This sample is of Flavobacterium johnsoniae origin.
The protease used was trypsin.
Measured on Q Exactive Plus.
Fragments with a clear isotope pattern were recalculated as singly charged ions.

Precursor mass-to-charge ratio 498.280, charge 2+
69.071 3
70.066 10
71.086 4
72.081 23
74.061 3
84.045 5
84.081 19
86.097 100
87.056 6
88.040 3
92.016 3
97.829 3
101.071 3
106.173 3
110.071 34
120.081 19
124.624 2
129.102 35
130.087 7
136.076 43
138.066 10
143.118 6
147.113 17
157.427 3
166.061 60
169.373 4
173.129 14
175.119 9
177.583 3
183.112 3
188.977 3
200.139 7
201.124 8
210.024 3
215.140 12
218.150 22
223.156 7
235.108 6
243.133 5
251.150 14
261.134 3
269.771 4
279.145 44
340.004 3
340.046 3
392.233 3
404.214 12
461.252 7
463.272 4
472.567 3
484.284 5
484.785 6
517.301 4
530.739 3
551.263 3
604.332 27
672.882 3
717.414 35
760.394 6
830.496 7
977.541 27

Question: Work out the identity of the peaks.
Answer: 147.11 y1 +K, 218.15 y2 +A, 404.21 y4 +GE, 517.30 y5 +I, 604.33 y6 +S, 717.41 y7 +I, 830.50 y8 +L, 166.06 b1 +[Formyl]-H, 279.15 b2 +L, 392.23 b3 +I, 129.10 y1-18, 130.09 y1-17, 200.14 y2-18, 201.12 y2-17, 261.13 b2-18, 461.25 b4-18, 760.39 b7-18, 138.07 a1, 251.15 a2, 84.05 immonium E-18, 84.08 immonium K-17, 86.10 immonium L/I, 110.07 immonium H

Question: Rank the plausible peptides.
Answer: [Formyl]-HLISIGEAK [90%]

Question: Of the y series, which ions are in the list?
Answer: y1, y2, y4, y5, y6, y7 and y8.

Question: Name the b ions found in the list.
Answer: b1, b2 and b3.

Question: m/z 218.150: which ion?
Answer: Ion y2 is the peak at m/z 218.150: the last 2 residues (AK), charge 1+.

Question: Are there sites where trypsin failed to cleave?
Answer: Zero missed sites.